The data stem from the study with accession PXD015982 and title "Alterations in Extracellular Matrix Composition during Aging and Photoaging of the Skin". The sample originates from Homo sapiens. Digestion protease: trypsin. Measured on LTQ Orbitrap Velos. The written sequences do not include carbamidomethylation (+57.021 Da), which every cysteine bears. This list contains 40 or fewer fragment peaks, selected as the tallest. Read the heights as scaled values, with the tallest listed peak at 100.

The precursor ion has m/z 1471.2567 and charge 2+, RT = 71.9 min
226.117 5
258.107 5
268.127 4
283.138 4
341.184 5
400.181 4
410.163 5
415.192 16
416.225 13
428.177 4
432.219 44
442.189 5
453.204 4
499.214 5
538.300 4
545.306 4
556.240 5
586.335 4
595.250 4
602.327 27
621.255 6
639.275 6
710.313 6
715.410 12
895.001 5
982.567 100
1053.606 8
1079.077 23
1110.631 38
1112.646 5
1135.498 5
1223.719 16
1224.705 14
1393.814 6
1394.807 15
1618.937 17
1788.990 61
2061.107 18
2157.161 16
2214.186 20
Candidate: GPSGEAGTAGPP(+15.99)GTP(+15.99)GPQGLLGAPGILGLP(+15.99)GSR
Conf.: more likely than not, 70%
Next best: something else [less likely, 30%]
Observed mass: 2940.499 Da
Annotated peaks: 432.219 -> y4; 545.306 -> y5 +L; 602.327 -> y6 +G; 715.410 -> y7 +L; 982.567 -> y10 +PGI; 1053.606 -> y11 +A; 1110.631 -> y12 +G; 1223.719 -> y13 +L; 1393.814 -> y15 +GL; 1618.937 -> y17 +PQ; 1788.990 -> y19 +P(+15.99)G; 895.001 -> y19 2+; 2157.161 -> y23; 1079.077 -> y23 2+; 2214.186 -> y24 +G; 428.177 -> b5; 499.214 -> b6 +A; 556.240 -> b7 +G; 415.192 -> y4-NH3; 410.163 -> b5-H2O; 639.275 -> b8-H2O; 710.313 -> b9-H2O; 1135.498 -> b14-H2O; 400.181 -> a5; 226.117 -> internal-PQ; 258.107 -> internal-GEA; 268.127 -> internal-GPP(+15.99); 283.138 -> internal-GPQ; 341.184 -> internal-GLP(+15.99)G